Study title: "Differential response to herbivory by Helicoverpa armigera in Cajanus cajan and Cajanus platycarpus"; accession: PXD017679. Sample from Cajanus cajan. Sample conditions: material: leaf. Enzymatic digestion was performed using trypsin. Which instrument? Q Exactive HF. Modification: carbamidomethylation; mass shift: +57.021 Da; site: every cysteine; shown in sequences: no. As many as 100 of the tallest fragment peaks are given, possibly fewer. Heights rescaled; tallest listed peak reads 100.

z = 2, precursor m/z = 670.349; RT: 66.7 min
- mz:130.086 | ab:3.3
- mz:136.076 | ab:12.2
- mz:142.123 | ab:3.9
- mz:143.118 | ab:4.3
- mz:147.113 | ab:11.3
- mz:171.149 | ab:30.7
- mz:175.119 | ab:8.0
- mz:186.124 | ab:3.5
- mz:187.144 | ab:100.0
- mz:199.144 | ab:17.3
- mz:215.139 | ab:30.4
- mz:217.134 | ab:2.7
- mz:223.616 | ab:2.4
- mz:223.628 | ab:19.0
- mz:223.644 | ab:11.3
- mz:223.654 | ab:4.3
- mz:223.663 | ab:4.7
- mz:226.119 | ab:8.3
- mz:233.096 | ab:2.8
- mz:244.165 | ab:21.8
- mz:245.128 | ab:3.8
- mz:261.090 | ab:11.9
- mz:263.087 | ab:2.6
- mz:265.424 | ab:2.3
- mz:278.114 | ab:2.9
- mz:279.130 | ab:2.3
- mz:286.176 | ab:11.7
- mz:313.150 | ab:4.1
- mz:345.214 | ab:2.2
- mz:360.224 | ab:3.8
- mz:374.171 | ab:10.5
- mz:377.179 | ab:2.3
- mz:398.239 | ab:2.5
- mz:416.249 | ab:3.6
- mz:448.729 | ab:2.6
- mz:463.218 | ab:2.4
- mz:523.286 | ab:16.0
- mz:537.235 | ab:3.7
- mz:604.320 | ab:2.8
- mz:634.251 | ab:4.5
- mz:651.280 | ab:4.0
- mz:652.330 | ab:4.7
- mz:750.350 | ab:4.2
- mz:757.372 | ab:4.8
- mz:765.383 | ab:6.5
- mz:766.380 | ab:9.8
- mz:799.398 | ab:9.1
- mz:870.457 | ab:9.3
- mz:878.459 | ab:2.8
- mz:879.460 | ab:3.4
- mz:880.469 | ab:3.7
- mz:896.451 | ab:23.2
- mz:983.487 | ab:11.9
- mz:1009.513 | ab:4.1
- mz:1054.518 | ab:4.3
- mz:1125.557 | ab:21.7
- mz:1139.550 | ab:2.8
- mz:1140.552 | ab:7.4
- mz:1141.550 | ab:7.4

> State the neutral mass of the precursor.
1338.683 Da, found by subtracting 1.00728 from the m/z and multiplying the difference by 2.

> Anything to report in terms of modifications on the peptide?
No, there is none to report.

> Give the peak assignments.
y1 +K at 147.113 | y3 +NV at 360.224 | y4 +Y at 523.286 | y5 +E at 652.330 | y6 +F at 799.398 | y7 +P at 896.451 | y7++ at 448.729 | y8 +S at 983.487 | y9 +A at 1054.518 | y10 +A at 1125.557 | b2 +TI at 215.139 | b3 +A at 286.176 | y1-NH3 at 130.086 | a2 at 187.144 | int PF-CO at 217.134 | int PF at 245.128 | int YN at 278.114 | int PFE at 374.171 | int YNV at 377.179 | int PFEY at 537.235 | int PFEYN at 651.280 | int PFEYNV at 750.350 | Y immonium at 136.076

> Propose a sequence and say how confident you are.
TIAASPFEYNVK
Chance of being right: 0.99
Other contenders: -
Probably co-isolated: VVMELYADATPK [z=2] - b2 at 199.144 | y2 at 244.165 | y3 at 345.214 | y4 at 416.249 | y7 at 765.383 | y8 at 878.459